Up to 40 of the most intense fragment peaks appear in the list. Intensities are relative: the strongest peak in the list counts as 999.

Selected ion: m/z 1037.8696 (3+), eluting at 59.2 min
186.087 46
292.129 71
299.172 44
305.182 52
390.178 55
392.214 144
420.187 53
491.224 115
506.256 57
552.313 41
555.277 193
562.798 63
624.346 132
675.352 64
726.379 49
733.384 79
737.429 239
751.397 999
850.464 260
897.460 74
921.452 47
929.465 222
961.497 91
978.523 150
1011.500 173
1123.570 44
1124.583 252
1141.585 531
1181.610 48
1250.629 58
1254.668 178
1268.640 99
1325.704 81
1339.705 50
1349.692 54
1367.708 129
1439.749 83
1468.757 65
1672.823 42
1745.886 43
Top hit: (cam)-KGGPGGIIC(cam)NIGSVTGFNAIYQVPVYSGTK
Probability correct: 45%
Close rivals: K(cam)GGPGGIIC(cam)NIGSVTGFNAIYQVPVYSGTK, probability 15%
Measured neutral mass: 3110.587 Da
What each peak is under the best match:
ion	m/z
internal NA	186.09
internal YQ	292.13
internal NAI	299.17
y(3)	305.18
internal GFNA	390.18
y(4)	392.21
internal TGFN	420.19
b(10)++	506.26
y(5)	555.28
b(11)++	562.80
b(7)	624.35
b(14)-H2O++	675.35
y(7)-H2O	733.38
b(8)	737.43
y(7)	751.40
y(8)	850.46
b(9)	897.46
b(19)++	929.47
y(9)-NH3	961.50
y(9)	978.52
b(10)	1011.50
y(10)-H2O	1123.57
b(11)	1124.58
y(10)	1141.59
b(12)	1181.61
b(13)-H2O	1250.63
y(11)	1254.67
b(13)	1268.64
y(12)	1325.70
a(14)	1339.71
b(14)-H2O	1349.69
b(14)	1367.71
y(13)	1439.75
b(15)	1468.76

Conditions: Sampled organism(s): Drosophila melanogaster. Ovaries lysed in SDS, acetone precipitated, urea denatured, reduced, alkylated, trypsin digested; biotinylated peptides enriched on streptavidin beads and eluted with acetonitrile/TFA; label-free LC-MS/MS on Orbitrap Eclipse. The sample: material: ovary; extract: streptavidin-enriched biotinylated peptides. Proteins were subjected to digestion with trypsin. For these measurements the instrument was Orbitrap Eclipse and fragmentation was done by HCD.